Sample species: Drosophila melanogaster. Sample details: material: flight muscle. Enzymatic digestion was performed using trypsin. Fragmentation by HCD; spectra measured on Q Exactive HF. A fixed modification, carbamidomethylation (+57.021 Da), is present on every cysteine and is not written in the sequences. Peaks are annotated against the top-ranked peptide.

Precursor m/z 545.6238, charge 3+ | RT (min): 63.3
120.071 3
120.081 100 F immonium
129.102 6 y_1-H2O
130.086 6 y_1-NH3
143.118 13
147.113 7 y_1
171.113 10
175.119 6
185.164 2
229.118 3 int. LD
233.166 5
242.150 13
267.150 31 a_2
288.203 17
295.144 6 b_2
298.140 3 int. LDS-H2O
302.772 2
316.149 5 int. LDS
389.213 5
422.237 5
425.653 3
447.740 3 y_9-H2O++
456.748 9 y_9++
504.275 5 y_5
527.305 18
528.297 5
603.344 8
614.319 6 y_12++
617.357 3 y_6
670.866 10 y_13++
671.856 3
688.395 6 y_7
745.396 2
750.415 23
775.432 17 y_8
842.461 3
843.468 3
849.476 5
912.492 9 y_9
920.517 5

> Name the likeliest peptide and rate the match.
FFLDSLHSALNSGVK
ID confidence: firm

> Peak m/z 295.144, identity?
The ion b_2 accounts for m/z 295.144: the first 2 residues (FF), charge 1+.

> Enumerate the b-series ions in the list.
b2.

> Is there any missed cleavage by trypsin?
No.

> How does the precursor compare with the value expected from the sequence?
The computed m/z is 545.6227; the error is therefore +1.9 ppm.